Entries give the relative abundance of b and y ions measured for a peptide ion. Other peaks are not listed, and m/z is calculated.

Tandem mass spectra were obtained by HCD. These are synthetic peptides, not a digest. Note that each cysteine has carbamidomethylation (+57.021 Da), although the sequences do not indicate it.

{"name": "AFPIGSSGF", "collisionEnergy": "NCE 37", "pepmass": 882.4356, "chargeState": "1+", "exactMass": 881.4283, "ms2": {"811.398": [3, "y8"], "664.330": [80, "y7"], "567.277": [22, "y6"], "486.271": [7, "b5"], "454.193": [26, "y5"], "429.250": [4, "b4"], "316.166": [61, "b3"], "310.140": [56, "y3"], "223.108": [71, "y2"], "219.113": [100, "b2"], "166.086": [67, "y1"]}}

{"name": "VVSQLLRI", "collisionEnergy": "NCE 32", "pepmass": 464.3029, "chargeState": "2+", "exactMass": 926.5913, "ms2": {"828.530": [12, "y7"], "729.462": [100, "y6"], "642.430": [9, "y5"], "514.371": [13, "y4"], "401.287": [8, "y3"], "288.203": [5, "y2"], "199.144": [14, "b2"], "132.102": [3, "y1"]}}

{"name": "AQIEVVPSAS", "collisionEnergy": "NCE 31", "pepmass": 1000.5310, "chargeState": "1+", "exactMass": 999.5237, "ms2": {"895.488": [3, "b9"], "640.366": [19, "b6"], "541.298": [100, "b5"], "460.240": [26, "y5"], "442.230": [82, "b4"], "361.172": [88, "y4"], "313.187": [34, "b3"], "264.119": [5, "y3"], "200.103": [61, "b2"], "177.087": [1, "y2"]}}

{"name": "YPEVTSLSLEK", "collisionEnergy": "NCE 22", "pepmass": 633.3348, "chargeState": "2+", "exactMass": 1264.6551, "ms2": {"1005.546": [25, "y9"], "876.504": [12, "y8"], "777.435": [38, "y7"], "551.803": [100, "y10 2+"], "489.234": [12, "b4"], "261.123": [12, "b2"]}}

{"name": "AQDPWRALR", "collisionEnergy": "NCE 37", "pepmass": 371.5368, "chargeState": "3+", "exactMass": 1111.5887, "ms2": {"701.421": [1, "y5"], "521.283": [1, "y8 2+"], "515.341": [1, "y4"], "399.740": [100, "y6 2+"], "359.240": [13, "y3"], "351.214": [11, "y5 2+"], "288.203": [4, "y2"], "258.174": [4, "y4 2+"], "200.103": [5, "b2"], "175.119": [27, "y1"]}}

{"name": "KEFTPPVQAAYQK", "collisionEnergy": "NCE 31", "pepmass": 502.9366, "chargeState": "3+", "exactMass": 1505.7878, "ms2": {"927.493": [2, "b8"], "904.489": [9, "y8"], "807.436": [14, "y7"], "799.435": [31, "b7"], "708.367": [68, "y6"], "700.366": [2, "b6"], "603.314": [100, "b5"], "580.309": [76, "y5"], "509.272": [35, "y4"], "506.261": [96, "b4"], "501.274": [20, "y9 2+"], "499.769": [3, "b9 2+"], "464.250": [4, "b8 2+"], "452.748": [4, "y8 2+"], "438.235": [30, "y3"], "405.213": [4, "b3"], "400.221": [3, "b7 2+"], "354.687": [4, "y6 2+"], "350.687": [24, "b6 2+"], "302.160": [39, "b5 2+"], "290.658": [2, "y5 2+"], "275.171": [18, "y2"], "258.145": [21, "b2"], "255.140": [1, "y4 2+"], "253.634": [1, "b4 2+"], "147.113": [10, "y1"]}}

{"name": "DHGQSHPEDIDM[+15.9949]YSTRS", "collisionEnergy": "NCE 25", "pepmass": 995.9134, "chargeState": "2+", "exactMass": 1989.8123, "ms2": {"1329.563": [25, "y11"], "1231.497": [8, "b11"], "1003.386": [8, "b9"], "988.440": [12, "y8"], "943.392": [8, "b16 2+"], "938.400": [100, "y16 2+"], "888.359": [4, "b8"], "869.870": [38, "y15 2+"], "760.329": [17, "y6"], "662.264": [38, "b6"], "525.205": [8, "b5"], "438.173": [12, "b4"], "253.093": [8, "b2"]}}